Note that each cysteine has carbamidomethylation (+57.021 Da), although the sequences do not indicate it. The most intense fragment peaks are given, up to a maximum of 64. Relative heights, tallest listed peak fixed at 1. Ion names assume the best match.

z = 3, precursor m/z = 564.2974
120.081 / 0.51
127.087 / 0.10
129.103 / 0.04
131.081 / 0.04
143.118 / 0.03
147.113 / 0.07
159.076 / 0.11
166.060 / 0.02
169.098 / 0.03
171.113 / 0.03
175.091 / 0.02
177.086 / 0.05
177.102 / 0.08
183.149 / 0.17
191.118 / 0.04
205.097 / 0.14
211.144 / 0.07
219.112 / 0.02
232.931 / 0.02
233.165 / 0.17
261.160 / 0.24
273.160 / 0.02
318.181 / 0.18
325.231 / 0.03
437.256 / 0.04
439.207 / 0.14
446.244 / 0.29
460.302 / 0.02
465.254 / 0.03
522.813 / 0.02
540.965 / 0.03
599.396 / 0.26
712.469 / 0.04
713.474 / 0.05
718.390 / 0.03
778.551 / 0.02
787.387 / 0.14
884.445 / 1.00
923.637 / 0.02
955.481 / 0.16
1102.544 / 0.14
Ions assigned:
m/z 147.113: y(1) +K
m/z 446.244: y(4) +PAM
m/z 787.387: y(7) +GFH
m/z 884.445: y(8) +P
m/z 955.481: y(9) +A
m/z 1102.544: y(10) +F
m/z 159.076: b(2) +TG
m/z 129.103: y(1)-H2O
m/z 718.390: b(7)-H2O
m/z 131.081: a(2)
m/z 143.118: int. GI-CO
m/z 169.098: int. AP
m/z 171.113: int. GI
m/z 177.102: int. GF-CO
m/z 191.118: int. FA-CO
m/z 205.097: int. GF
m/z 219.112: int. FA
m/z 233.165: int. FL-CO
m/z 261.160: int. FL
m/z 318.181: int. IGF
m/z 439.207: int. PGFH
m/z 120.081: immonium F
First choice: TGIGFLFAPGFHPAMK (confidence 90%)
Mods: none; Molecular formula: C82H119N19O18S; Monoisotopic mass: 1689.8701 Da; Error: +0.1 ppm; Protein: Anthranilate phosphoribosyltransferase (trpD, A0A060HDD1); Organism: Nitrososphaera viennensis; Observed mass: 1689.870 Da; Residues whose order the peaks leave open: T1-G2, I3-L6, G10-H12, P13-M15

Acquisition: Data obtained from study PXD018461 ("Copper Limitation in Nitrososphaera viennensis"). Organism: Nitrososphaera viennensis EN76. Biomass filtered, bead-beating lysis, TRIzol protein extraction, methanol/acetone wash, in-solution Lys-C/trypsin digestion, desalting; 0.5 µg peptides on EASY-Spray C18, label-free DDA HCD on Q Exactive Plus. Recorded for this sample: strain: EN76; material: cells; treatment: copper limitation (TETA chelator); time: 13 days; extract: TRIzol protein extract. For digestion, trypsin was used. These spectra were measured on Q Exactive Plus. Where isotope peaks gave a fragment's charge, it was converted to its singly charged m/z.